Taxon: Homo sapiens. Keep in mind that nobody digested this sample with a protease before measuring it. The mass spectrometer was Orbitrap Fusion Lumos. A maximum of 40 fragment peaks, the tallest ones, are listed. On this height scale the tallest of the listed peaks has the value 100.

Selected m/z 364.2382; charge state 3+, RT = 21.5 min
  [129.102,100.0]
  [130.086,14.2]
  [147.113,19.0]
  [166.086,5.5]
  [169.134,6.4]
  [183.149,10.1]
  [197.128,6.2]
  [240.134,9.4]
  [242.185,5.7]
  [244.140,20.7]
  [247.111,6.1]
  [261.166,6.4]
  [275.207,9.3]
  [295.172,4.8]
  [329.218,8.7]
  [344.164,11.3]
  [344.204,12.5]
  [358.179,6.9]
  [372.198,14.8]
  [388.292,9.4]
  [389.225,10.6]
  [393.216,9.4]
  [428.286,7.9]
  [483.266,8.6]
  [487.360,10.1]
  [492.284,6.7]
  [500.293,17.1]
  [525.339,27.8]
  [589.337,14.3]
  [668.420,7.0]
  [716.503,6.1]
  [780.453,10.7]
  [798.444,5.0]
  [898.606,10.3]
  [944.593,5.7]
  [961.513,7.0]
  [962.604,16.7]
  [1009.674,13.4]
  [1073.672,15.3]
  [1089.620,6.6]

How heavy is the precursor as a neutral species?
1089.693 Da, which is the difference m/z − 1.00728 multiplied by 3.

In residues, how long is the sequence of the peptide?
Its length is 9 residues.

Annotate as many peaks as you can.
{"y1-H2O+": 129.102, "y1-NH3+": 130.086, "y1+": 147.113, "y2+": 275.207, "b3-NH3+": 358.179, "y3+": 388.292, "y4+": 487.360, "y6+": 716.503, "y8-CH4SO+": 898.606, "b8+": 944.593, "y8+": 962.604}

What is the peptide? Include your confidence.
KVM[+15.9949]TKVIKK, probability 0.99
Looks chimeric with: RSQKPVM[+15.9949]VK (3+), giving b2+ 244.140, b3+ 372.198, y3+ 393.216, y4+ 492.284, b4+ 500.293, y5+ 589.337